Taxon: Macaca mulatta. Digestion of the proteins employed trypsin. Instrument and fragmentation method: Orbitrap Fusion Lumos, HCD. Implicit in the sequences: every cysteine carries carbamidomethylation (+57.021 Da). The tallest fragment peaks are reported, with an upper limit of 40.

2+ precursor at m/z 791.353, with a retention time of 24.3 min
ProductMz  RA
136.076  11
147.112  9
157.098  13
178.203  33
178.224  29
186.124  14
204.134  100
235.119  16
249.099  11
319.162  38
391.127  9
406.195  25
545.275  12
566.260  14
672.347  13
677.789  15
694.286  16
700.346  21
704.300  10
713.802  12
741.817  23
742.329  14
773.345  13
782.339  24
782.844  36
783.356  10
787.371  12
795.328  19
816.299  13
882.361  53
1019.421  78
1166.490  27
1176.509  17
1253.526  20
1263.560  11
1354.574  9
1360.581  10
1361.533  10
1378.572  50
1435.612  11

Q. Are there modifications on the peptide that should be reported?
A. Yes, the peptide carries deamidation on N13.

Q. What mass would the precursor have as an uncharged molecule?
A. 1580.691 Da, the result of (m/z minus 1.00728) times 2.

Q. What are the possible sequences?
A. VGATSFHSTCQSN(deam)GK
Match probability: 99%

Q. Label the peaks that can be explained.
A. y1 at 147.112 | b2 at 157.098 | y2-18 at 186.124 | y2 at 204.134 | y3 at 319.162 | y4 at 406.195 | b6-18 at 545.275 | a7 at 672.347 | y12^2+ at 677.789 | y6 at 694.286 | b7 at 700.346 | y13-18^2+ at 704.300 | y14^2+ at 741.817 | p-18^2+ at 782.339 | p-17^2+ at 782.844 | b8 at 787.371 | y7 at 795.328 | y8 at 882.361 | y9 at 1019.421 | y10 at 1166.490 | b11 at 1176.509 | y11 at 1253.526 | b12 at 1263.560 | y12 at 1354.574 | b13-18 at 1360.581 | b13-17 at 1361.533 | b13 at 1378.572 | b14 at 1435.612